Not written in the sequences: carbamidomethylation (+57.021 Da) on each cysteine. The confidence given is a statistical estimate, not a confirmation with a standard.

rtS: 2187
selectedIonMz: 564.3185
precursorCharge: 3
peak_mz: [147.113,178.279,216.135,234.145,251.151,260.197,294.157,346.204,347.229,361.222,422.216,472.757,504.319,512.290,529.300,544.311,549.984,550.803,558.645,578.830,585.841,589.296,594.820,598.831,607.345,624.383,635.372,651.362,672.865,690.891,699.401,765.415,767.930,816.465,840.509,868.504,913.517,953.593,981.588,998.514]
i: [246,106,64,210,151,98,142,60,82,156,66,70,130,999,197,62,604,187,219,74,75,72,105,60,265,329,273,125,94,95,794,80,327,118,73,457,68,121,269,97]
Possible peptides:
- [Carbamyl]-IHQIRSPPQLMLSK: moderate
Measured neutral mass: 1689.934 Da
Interpreted peaks: 147.113 y1, 216.135 y2-H2O, 234.145 y2, 294.157 b2, 346.204 b5++, 347.229 y3, 422.216 b3, 512.290 y13+++, 550.803 b9++, 558.645 prec-NH3+++, 578.830 y10++, 598.831 b10-NH3++, 607.345 b10++, 635.372 y11++, 672.865 b11++, 690.891 y12-NH3++, 699.401 y12++, 767.930 y13++, 816.465 y7, 913.517 y8

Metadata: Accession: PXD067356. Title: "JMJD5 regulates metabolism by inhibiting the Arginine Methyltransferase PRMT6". The study's record names Homo sapiens and Mus musculus. Conditions of this sample: genotype: JMJD5 wild type. Protein digestion was performed with trypsin. Spectra from Orbitrap Fusion Lumos, fragmentation method HCD.